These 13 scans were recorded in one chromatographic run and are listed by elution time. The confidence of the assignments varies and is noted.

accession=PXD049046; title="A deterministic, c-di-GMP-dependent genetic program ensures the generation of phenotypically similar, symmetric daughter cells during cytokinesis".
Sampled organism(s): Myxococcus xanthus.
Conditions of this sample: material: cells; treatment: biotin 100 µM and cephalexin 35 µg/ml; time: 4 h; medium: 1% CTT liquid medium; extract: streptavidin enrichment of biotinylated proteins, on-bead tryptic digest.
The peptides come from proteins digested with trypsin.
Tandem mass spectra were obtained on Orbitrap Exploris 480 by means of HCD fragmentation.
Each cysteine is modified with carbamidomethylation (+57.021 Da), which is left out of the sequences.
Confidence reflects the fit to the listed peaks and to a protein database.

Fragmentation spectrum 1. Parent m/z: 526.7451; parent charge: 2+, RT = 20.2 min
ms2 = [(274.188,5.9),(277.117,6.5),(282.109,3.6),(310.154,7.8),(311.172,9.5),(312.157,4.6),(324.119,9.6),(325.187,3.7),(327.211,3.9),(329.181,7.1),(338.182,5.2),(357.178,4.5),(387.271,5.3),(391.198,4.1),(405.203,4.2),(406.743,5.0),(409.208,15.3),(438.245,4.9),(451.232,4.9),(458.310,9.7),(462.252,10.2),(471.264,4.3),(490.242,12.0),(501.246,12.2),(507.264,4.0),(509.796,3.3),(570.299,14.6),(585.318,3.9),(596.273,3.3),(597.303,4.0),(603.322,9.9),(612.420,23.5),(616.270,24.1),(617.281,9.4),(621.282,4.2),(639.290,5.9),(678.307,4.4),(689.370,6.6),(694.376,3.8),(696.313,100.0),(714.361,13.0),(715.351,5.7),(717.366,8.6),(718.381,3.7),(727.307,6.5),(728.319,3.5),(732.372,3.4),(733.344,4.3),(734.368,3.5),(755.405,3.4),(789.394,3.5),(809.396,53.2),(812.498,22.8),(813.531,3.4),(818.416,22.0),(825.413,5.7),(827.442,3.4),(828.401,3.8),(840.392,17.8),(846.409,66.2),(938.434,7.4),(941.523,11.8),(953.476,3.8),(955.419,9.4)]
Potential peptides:
  GGELGRFEMG - 99%
Modified residues: none
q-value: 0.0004
Assigned peaks: 277.117 internal FE; 327.211 internal LGR; 329.181 a4; 357.178 b4; 405.203 y7^2; 490.242 internal GRFE; 570.299 b6; 621.282 y5-H2O; 639.290 y5; 678.307 y6-H2O; 689.370 a7; 696.313 y6; 717.366 b7; 809.396 y7; 818.416 a8; 828.401 b8-H2O; 846.409 b8; 938.434 y8

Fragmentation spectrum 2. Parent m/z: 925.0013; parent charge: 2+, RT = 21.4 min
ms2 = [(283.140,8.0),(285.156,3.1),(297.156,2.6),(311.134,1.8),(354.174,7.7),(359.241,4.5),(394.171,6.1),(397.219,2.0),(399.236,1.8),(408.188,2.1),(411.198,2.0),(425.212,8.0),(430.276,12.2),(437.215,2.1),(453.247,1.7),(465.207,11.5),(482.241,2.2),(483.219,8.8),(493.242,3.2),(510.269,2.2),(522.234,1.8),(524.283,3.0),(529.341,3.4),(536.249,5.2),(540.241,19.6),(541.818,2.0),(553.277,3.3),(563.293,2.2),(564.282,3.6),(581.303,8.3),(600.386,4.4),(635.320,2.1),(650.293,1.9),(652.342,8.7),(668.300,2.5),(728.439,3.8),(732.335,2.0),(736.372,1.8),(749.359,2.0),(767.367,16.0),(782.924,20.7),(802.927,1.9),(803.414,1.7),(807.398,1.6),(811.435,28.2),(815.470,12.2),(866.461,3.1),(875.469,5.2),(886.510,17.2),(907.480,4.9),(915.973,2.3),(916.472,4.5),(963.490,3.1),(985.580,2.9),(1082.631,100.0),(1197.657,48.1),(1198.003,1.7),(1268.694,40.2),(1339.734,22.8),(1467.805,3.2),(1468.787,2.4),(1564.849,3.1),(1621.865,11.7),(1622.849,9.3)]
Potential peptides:
  VQGPQAADPVASQAVAIAR - 99%
Modified residues: none
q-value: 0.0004
Assigned peaks: 283.140 internal QGP; 285.156 b3; 297.156 internal PQA; 354.174 internal GPQA; 359.241 y3; 411.198 internal QGPQ; 430.276 y4; 483.219 internal PQAAD; 493.242 b5-NH3; 510.269 b5; 529.341 y5; 541.818 y11^2; 563.293 b6-H2O; 564.282 b6-NH3; 581.303 b6; 600.386 y6; 635.320 b7-NH3; 652.342 b7; 728.439 y7; 749.359 b8-H2O; 767.367 b8; 782.924 y16^2; 802.927 y17-NH3^2; 811.435 y17^2; 815.470 y8; 866.461 y18-H2O^2; 875.469 y18^2; 886.510 y9; 963.490 b10; 985.580 y10; 1082.631 y11; 1197.657 y12; 1268.694 y13; 1339.734 y14; 1467.805 y15; 1564.849 y16; 1621.865 y17

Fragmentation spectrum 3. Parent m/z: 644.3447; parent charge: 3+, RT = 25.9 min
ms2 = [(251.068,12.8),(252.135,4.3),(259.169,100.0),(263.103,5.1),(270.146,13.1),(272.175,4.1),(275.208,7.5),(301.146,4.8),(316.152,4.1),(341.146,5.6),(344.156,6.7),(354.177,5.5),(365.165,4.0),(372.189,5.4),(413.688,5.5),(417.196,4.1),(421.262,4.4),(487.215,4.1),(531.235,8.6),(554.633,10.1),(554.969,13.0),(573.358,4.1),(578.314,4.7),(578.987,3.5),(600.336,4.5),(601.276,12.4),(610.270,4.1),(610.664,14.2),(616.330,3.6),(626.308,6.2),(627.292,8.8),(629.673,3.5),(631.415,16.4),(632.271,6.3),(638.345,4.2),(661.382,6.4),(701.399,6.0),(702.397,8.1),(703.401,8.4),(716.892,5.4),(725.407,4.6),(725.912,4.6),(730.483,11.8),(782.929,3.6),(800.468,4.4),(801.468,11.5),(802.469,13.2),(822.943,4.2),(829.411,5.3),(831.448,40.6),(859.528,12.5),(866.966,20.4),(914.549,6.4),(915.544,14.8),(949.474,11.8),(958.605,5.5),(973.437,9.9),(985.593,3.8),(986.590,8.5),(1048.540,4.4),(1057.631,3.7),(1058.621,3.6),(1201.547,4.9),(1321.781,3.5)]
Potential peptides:
  TPAPDQPPFVEVGSIVKK + a sodium ion in place of a proton (+21.982 Da) (site open) - 90%
Assigned peaks: 252.135 b3-H2O; 270.146 b3; 275.208 y2; 421.262 y8-H2O^2; 554.633 y15^3; 554.969 y15^3 13C; 578.314 y16^3; 610.664 y17^3; 631.415 y6; 632.271 b6; 638.345 precursor-H2O^3; 730.483 y7; 782.929 y14^2; 822.943 y15-NH3^2; 831.448 y15^2; 859.528 y8; 866.966 y16^2; 958.605 y9; 973.437 b9; 1201.547 b11

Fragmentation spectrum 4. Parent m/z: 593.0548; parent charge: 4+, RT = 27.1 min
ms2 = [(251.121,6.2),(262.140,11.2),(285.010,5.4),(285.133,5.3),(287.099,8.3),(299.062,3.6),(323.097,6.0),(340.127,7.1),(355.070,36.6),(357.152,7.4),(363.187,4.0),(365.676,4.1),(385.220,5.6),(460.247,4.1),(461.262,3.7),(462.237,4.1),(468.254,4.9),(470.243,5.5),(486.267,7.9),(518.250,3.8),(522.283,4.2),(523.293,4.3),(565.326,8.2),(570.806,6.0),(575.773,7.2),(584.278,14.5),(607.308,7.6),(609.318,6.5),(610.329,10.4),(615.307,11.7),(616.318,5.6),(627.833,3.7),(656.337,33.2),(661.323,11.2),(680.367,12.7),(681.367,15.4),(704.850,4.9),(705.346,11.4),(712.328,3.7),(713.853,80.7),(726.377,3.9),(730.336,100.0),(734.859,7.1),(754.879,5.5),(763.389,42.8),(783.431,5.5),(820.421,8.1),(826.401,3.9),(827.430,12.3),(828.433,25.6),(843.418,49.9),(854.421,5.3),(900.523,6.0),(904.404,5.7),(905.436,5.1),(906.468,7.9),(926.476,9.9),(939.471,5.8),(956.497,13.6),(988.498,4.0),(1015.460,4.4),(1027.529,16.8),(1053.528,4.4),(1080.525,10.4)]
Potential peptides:
  RDITEDLVDGNLTYRPFSEK picked at isotope +1 - 90%
Modified residues: none
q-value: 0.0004
Assigned peaks: 287.099 internal DGN; 357.152 b6-NH3^2; 363.187 y3; 365.676 b6^2; 385.220 b3; 468.254 b4-H2O; 486.267 b4; 570.806 y9^2; 607.308 y5; 615.307 b5; 627.833 y10^2; 656.337 y11^2; 704.850 y12-H2O^2; 705.346 y12-NH3^2; 712.328 b6-H2O; 713.853 y12^2; 730.336 b6; 754.879 y13-NH3^2; 763.389 y13^2; 826.401 b7-NH3; 843.418 b7; 926.476 y7; 1027.529 y8

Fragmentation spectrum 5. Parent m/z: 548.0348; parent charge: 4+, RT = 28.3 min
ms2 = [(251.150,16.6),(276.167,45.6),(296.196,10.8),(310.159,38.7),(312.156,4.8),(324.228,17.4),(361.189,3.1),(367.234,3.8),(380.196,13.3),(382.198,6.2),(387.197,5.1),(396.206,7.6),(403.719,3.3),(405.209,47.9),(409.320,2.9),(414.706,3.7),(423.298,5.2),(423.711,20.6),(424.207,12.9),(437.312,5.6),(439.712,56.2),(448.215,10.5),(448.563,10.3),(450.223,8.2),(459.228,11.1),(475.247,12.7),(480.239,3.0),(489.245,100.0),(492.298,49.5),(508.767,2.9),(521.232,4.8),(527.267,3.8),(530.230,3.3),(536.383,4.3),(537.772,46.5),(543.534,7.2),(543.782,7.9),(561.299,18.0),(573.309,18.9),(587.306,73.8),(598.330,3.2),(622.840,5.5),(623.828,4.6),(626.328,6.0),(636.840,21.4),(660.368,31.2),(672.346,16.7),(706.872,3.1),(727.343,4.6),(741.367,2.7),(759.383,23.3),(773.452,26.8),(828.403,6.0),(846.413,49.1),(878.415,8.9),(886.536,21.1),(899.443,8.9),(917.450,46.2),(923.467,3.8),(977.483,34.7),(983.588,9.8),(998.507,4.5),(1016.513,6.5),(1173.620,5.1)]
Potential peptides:
  HLFEVHDVPVVASK[Biotin]ETR - 90%
Modified residues: biotinylation on K14
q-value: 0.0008
Assigned peaks: 251.150 b2; 276.167 y2; 296.196 internal VPV; 312.156 internal DVP; 367.234 internal PVVA; 380.196 y4^2; 382.198 b6^2; 387.197 y3-H2O; 405.209 y3; 414.706 y5-H2O^2; 423.711 y5^2; 439.712 b7^2; 450.223 y6-H2O^2; 459.228 y6^2; 480.239 b8-H2O^2; 489.245 b8^2; 508.767 y7^2; 527.267 b4; 537.772 b9^2; 543.534 precursor-H2O^4; 543.782 precursor-NH3^4; 587.306 b10^2; 626.328 b5; 636.840 b11^2; 706.872 b13-H2O^2; 741.367 y4-H2O; 759.383 y4; 828.403 y5-H2O; 846.413 y5; 878.415 b7; 899.443 y6-H2O; 917.450 y6; 977.483 b8; 998.507 y7-H2O; 1016.513 y7

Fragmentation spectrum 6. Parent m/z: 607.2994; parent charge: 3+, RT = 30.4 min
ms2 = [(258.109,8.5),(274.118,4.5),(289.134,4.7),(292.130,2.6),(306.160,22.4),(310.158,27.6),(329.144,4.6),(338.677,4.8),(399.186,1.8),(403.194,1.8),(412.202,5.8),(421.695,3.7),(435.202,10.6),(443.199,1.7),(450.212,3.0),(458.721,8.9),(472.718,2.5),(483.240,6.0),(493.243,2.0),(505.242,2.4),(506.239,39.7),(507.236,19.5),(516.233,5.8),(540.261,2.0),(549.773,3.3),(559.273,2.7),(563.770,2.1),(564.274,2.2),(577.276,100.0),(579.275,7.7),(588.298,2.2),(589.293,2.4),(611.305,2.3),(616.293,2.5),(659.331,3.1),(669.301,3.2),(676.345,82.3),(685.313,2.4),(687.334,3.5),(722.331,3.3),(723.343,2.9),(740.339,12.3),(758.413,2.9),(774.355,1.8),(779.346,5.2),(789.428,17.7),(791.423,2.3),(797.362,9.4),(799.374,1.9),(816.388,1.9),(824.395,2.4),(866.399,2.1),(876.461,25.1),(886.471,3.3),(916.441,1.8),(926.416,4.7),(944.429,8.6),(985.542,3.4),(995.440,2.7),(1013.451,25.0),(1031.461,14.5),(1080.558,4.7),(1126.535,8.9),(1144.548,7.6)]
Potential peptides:
  AGEAGK[Biotin]GFSIVAAEMR - 90%
Modified residues: biotinylation on K6
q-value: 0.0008
Assigned peaks: 258.109 b3; 274.118 internal GFS-H2O; 289.134 y2-NH3; 292.130 internal GFS; 306.160 y2; 329.144 b4; 338.677 y6^2; 399.186 b7^2; 412.202 internal GK[Biotin]; 435.202 y3; 472.718 b8^2; 483.240 internal AGK[Biotin]; 506.239 y4; 516.233 b9^2; 540.261 internal AGK[Biotin]G; 559.273 internal K[Biotin]GF; 563.770 b10-H2O^2; 564.274 b10-H2O^2 13C; 577.276 y5; 616.293 internal GK[Biotin]GF; 676.345 y6; 722.331 b6-H2O; 740.339 b6; 779.346 b7-H2O; 789.428 y7; 797.362 b7; 876.461 y8; 916.441 a8; 926.416 b8-H2O; 944.429 b8; 1013.451 b9-H2O; 1031.461 b9; 1080.558 y10; 1126.535 b10-H2O; 1144.548 b10

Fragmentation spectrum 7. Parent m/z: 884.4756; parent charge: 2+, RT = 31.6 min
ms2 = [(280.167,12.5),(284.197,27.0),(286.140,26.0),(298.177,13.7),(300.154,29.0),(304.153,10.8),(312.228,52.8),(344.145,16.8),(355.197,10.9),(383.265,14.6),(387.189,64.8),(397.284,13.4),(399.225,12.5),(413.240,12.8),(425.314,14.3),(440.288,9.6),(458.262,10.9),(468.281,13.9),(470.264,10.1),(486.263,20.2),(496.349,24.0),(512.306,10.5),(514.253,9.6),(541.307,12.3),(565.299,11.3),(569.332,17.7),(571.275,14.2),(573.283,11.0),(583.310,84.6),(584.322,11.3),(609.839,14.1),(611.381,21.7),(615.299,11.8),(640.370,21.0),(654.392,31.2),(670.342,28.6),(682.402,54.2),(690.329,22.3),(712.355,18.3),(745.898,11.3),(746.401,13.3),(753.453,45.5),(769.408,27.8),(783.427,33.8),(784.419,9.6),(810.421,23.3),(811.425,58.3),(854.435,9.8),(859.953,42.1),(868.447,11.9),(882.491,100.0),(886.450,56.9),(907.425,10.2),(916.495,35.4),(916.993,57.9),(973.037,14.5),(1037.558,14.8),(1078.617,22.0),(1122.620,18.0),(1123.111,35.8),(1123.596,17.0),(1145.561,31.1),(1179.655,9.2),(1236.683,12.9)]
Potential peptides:
  VLVLADAAEPVTGIDVEG - 99%
Modified residues: none
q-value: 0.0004
Assigned peaks: 280.167 internal PVT-H2O; 284.197 internal VLA; 286.140 y3-H2O; 298.177 internal PVT; 300.154 internal LAD; 304.153 y3; 312.228 b3; 344.145 internal DVE; 355.197 internal PVTG; 387.189 internal TGID; 399.225 internal VLAD; 425.314 b4; 468.281 internal PVTGI; 496.349 b5; 514.253 y5-H2O; 571.275 y6-H2O; 583.310 internal PVTGID; 611.381 b6; 682.402 b7; 690.329 y7; 753.453 b8; 868.447 y9-H2O; 882.491 b9; 886.450 y9; 1078.617 b11; 1179.655 b12; 1236.683 b13

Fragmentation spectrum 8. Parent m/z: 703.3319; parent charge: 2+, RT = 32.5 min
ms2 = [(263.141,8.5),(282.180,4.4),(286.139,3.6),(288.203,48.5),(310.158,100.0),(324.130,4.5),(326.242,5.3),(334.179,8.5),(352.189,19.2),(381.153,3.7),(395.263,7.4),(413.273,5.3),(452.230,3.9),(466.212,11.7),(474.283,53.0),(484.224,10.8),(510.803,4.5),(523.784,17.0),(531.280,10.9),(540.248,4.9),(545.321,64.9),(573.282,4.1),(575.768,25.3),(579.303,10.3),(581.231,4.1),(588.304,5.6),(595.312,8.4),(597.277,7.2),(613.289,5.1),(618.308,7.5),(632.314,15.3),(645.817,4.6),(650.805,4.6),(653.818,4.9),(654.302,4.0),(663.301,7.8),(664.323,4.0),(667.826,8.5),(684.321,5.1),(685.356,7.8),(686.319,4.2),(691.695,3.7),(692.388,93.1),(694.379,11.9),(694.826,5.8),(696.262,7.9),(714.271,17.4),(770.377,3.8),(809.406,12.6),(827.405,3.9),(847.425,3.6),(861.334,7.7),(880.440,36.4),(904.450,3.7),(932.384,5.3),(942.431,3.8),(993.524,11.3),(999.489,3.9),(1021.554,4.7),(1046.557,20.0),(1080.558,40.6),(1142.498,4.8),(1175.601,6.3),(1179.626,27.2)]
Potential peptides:
  DDEK[Biotin]FAWLR - 90%
Modified residues: biotinylation on K4
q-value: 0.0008
Assigned peaks: 288.203 y2; 466.212 internal EK[Biotin]-H2O; 474.283 y3; 484.224 internal EK[Biotin]; 523.784 y6^2; 545.321 y4; 573.282 internal K[Biotin]FA; 579.303 y7-H2O^2; 588.304 y7^2; 645.817 y8^2; 692.388 y5; 694.826 precursor-NH3^2; 696.262 b4-H2O; 714.271 b4; 861.334 b5; 932.384 b6; 1046.557 y6; 1175.601 y7

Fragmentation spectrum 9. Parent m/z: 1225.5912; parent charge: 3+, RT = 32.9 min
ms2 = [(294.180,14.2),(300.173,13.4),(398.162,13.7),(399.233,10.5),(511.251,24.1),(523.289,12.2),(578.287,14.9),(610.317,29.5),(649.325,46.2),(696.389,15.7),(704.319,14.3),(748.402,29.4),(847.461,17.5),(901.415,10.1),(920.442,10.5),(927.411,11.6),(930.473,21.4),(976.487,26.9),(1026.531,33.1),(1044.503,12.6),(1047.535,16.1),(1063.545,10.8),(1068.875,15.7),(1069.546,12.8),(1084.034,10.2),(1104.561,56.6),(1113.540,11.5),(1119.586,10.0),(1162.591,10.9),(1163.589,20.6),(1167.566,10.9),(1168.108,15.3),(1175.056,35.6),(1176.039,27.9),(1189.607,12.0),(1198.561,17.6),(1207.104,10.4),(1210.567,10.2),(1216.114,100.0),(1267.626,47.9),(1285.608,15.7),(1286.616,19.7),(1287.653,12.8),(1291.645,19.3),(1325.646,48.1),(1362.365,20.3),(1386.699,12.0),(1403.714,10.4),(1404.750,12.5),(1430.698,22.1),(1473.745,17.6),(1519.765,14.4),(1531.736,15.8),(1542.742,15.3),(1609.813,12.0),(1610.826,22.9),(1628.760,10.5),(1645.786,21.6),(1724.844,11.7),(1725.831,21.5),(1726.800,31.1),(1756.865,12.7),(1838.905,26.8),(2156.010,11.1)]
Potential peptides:
  LWVSPIDAN[Deamidated]GDGVPETGGYVNTYYGAEVVANSTTR picked at isotope +1 - 60%
  LWVSPIDANGDGVPETGGYVNTYYGAEVVANSTTR picked at isotope +2 - 30%
The extra dalton could be deamidation or an isotope peak.
Assigned peaks, taking the likeliest candidate: 300.173 b2; 399.233 b3; 578.287 y5; 649.325 y6; 748.402 y7; 847.461 y8; 976.487 y9; 1047.535 y10; 1104.561 y11; 1175.056 y22^2; 1267.626 y12; 1325.646 b13; 1430.698 y13; 1531.736 y14; 1628.760 y15-NH3; 1645.786 y15

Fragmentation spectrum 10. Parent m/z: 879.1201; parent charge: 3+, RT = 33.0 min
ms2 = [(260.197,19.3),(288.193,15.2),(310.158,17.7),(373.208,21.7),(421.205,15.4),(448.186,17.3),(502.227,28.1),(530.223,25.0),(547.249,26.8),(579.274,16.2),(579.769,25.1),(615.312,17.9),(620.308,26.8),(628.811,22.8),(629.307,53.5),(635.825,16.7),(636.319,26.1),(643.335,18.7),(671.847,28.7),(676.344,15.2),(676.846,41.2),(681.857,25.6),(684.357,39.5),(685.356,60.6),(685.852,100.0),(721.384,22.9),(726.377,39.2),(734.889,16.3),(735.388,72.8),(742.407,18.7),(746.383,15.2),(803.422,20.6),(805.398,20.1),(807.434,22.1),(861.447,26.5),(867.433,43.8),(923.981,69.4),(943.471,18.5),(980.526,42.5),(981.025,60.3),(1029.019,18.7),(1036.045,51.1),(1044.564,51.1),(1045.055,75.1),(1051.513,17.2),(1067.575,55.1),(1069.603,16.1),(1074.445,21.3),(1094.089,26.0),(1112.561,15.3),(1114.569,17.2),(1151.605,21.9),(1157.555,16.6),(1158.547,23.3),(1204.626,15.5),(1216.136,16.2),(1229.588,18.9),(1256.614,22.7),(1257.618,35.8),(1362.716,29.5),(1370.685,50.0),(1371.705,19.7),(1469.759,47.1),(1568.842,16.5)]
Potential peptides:
  GFENVQLLEIEGTHPYVYGEVLK picked at isotope +1 - 90%
Modified residues: none
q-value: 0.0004
Assigned peaks: 260.197 y2; 448.186 b4; 530.223 b5-NH3; 547.249 b5; 681.857 y12^2; 746.383 y13^2; 867.433 y15^2; 923.981 y16^2; 980.526 y17^2; 981.025 y17^2 13C; 1036.045 y18-NH3^2; 1044.564 y18^2; 1067.575 y9; 1094.089 y19^2; 1204.626 y10; 1362.716 y12

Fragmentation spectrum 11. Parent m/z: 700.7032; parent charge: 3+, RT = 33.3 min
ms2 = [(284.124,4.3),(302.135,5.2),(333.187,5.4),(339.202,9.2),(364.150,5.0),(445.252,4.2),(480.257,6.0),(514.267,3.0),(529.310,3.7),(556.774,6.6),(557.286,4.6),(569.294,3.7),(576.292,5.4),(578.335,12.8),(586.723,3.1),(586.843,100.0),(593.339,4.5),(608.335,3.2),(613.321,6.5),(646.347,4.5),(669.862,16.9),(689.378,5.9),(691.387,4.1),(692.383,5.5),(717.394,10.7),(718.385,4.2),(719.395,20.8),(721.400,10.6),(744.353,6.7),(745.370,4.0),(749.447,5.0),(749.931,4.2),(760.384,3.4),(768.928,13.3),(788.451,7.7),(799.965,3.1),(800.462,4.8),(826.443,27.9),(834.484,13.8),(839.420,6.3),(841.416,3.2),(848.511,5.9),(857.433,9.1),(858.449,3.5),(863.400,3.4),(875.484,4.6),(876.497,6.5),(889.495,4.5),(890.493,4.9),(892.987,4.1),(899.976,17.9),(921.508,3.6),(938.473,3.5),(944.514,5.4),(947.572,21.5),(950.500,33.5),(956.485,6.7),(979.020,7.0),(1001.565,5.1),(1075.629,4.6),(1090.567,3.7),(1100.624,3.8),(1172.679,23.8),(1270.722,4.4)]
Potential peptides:
  AAN[Deamidated]GGETVQGLVNVVLDKEGK picked at isotope +1 - 90%
Modified residues: deamidation on N3
Assigned peaks: 576.292 y5; 689.378 y6; 691.387 y13-NH3^2; 749.447 y14^2; 788.451 y7; 799.965 y15^2; 800.462 y15^2 13C; 892.987 y17^2; 921.508 y18^2; 979.020 y19^2; 1001.565 y9; 1100.624 y10; 1270.722 y12

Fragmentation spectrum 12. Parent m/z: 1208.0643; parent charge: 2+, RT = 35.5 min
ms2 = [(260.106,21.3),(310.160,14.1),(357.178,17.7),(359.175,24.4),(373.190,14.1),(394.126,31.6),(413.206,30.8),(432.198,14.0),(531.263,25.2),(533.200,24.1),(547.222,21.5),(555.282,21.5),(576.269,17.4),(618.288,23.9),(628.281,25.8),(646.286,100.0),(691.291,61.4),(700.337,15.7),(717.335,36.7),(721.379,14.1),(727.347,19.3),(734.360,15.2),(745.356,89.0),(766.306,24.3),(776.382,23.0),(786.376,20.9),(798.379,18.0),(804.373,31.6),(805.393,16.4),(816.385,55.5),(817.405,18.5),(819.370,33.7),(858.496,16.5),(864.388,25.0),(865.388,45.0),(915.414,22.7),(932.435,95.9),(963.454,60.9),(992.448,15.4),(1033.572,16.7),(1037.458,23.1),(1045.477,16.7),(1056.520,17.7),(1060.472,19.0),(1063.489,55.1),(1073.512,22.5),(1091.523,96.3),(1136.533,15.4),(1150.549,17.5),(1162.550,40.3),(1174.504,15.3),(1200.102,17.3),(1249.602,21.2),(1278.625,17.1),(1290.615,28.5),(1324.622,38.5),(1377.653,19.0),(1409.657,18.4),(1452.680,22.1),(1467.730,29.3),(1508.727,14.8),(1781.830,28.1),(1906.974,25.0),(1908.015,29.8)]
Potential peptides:
  VDTGCIVAFQPTVDYDIQMVSG - 90%
Modified residues: only the fixed ones
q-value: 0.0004
Assigned peaks: 357.178 internal DIQ; 359.175 internal QMV; 373.190 internal CIV; 394.126 internal DYD; 413.206 internal PTVD; 533.200 b5; 576.269 internal PTVDY; 618.288 a6; 628.281 b6-H2O; 646.286 b6; 691.291 internal PTVDYD; 727.347 b7-H2O; 745.356 b7; 798.379 b8-H2O; 816.385 b8; 963.454 b9; 1073.512 b10-H2O; 1091.523 b10; 1324.622 y12; 1452.680 y13; 1781.830 b16

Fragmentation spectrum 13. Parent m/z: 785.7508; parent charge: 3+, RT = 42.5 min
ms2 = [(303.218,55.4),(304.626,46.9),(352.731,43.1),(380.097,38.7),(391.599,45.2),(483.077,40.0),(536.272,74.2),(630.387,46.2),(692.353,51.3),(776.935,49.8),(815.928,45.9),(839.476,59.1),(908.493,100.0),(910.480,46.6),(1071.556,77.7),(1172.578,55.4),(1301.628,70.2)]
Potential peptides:
  ARGVVLQDTLETYYDLVDKR picked at isotope +1 - 90%
Modified residues: none
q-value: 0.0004
Assigned peaks: 303.218 y2; 536.272 y8^2; 630.387 y5; 839.476 b8; 908.493 y7; 910.480 b16-H2O^2; 1071.556 y8; 1172.578 y9; 1301.628 y10